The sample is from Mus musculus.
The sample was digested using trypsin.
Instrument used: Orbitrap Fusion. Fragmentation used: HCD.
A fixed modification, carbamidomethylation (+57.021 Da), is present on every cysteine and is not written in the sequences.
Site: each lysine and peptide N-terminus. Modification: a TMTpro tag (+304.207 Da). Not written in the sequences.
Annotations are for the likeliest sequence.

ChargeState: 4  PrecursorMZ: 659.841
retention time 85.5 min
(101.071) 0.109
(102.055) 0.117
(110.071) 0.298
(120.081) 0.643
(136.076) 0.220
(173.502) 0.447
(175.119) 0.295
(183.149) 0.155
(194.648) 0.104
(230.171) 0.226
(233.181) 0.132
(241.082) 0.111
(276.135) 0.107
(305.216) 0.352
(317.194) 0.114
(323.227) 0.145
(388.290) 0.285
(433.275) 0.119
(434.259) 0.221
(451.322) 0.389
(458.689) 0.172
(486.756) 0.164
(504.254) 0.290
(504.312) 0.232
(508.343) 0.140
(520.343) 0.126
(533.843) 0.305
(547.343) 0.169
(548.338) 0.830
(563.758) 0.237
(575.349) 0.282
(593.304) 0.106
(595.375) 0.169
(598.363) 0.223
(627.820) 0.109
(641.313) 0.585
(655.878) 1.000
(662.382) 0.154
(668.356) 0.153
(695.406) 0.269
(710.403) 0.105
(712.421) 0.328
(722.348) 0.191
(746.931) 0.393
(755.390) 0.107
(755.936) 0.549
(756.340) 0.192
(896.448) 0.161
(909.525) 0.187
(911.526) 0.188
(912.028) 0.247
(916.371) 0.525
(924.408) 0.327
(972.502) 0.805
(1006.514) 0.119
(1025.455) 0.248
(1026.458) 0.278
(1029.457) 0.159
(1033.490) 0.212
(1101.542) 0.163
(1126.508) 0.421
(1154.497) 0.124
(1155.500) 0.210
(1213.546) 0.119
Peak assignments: 175.119 = y1 +R; 504.254 = y4 +SQN; 641.313 = y5 +H; 756.340 = y6 +D; 916.371 = y7 +C; 458.689 = y7^2; 1029.457 = y8 +I; 1126.508 = y9 +P; 563.758 = y9^2; 1213.546 = y10 +S; 434.259 = b1 +E; 547.343 = b2 +L; 533.843 = b4^2 +SK; 598.363 = b5^2 +E; 655.878 = b6^2 +D; 712.421 = b7^2 +L; 755.936 = b8^2 +S; 746.931 = b8-H2O^2; 101.071 = imm(Q); 102.055 = imm(E); 110.071 = imm(H); 305.216 = cleaved tag
Best candidate: ELSKEDLSPICDHSQNR
Match confidence: 0.90
Modifications: only the fixed ones
Theoretical neutral mass: 2635.3521 Da
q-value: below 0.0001
Protein's organism: Mus musculus
Observed mass: 2635.335 Da
Residues the ladder does not order: S3-K4, S14-N16